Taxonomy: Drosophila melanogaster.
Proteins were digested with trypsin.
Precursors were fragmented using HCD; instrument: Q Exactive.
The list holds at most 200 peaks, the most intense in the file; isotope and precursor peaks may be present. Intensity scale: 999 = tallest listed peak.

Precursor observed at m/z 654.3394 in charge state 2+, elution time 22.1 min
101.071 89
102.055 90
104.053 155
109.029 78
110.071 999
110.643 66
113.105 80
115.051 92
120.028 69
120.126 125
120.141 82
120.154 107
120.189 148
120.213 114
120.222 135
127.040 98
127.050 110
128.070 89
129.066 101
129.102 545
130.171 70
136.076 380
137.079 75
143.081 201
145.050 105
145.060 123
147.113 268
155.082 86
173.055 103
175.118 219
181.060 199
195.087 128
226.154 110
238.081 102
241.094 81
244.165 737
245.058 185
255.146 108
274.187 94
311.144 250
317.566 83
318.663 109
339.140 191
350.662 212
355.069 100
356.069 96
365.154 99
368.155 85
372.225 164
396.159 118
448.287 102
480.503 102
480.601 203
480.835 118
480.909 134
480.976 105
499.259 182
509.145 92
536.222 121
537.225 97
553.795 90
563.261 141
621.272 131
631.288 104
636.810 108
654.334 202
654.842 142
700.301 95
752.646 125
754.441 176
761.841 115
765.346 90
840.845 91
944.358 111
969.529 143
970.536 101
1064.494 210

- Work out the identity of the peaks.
  y1 +K	147.113
y2 +P	244.165
y4 +GA	372.225
y8	754.441
y11 +GAS	969.529
y12^2 +H	553.795
b2 +SG	145.060
b4 +GH	339.140
b5 +G	396.159
b13	1064.494
y1-18	129.102
y2-18	226.154
b2-18	127.050
b7-18	536.222
a4	311.144
precursor^2	654.334
Imm-H	110.071
precursor^2+i	654.842
y11+i	970.536

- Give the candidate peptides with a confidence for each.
  SGGHGASPSVVGAPK (confidence 99%)

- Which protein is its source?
  EG:95B7.9 protein (Dmel\CG2701, O76912), residues 680 to 694.